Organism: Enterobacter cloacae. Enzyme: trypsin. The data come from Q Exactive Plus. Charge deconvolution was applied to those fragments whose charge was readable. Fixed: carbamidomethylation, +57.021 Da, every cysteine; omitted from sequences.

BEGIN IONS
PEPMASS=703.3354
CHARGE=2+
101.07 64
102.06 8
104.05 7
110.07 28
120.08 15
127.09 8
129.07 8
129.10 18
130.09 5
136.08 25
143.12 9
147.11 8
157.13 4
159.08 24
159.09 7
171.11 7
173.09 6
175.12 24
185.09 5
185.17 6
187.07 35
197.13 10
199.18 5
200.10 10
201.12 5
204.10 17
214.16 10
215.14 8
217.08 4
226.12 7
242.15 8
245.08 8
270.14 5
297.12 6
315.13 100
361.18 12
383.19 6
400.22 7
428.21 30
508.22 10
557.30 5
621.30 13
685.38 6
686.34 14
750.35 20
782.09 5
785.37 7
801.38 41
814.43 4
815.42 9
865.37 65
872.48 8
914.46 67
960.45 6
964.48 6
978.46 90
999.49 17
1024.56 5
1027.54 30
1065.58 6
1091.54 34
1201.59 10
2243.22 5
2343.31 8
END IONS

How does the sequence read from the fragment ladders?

With a charge of 2+, the precursor at m/z 703.3354 amounts to 1404.656 Da as a neutral molecule.

y series, C-terminal end first, starting from the mass of water plus a proton (19.018):
y1 175.12: +156.10 = R
y 361.18: +186.06 = a gap that fits W, or A + D, or E + G (order open)
y 508.22: +147.04 = M(+15.99)
y 621.30: +113.08 = L/I
y 750.35: +129.05 = E
y 865.37: +115.02 = D
y 978.46: +113.09 = L/I
y 1091.54: +113.08 = L/I
End of the y ladder to MH+: 314.12 = a gap that fits Q + W (order open)

b ions in order from the N-terminus, measured from a proton (1.007):
b 187.07: +186.06 = a gap that fits W, or A + D, or E + G (order open)
b 315.13: +128.06 = Q
b 428.21: +113.08 = L/I
b 785.37: +357.16 = residues left unassigned

The steps fix <gap 186.06>QLLDELM(+15.99)<gap 186.06>R, where a mass stands for residues that they leave open. Mass does not tell L from I, so L stands for either.

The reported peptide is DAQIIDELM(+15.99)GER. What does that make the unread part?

186.06: DA, 186.064 by calculation
186.06: GE, 186.064 by calculation
The whole peptide comes to 1404.655 Da, against 1404.656 measured.

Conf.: very high
Annotated peaks: 101.07 imm(Q); 102.06 imm(E); 104.05 imm(M); 159.08 a2; 175.12 y1; 187.07 b2; 200.10 int. AQ; 214.16 int. QI-CO; 217.08 int. DE-CO; 242.15 int. QI; 245.08 int. DE; 297.12 b3-H2O; 315.13 b3; 361.18 y3; 400.22 a4; 428.21 b4; 508.22 y4; 621.30 y5; 686.34 y6-CH4SO; 750.35 y6; 785.37 b7; 801.38 y7-CH4SO; 865.37 y7; 914.46 y8-CH4SO; 960.45 y8-H2O; 978.46 y8; 1027.54 y9-CH4SO; 1091.54 y9; 1201.59 y10-H2O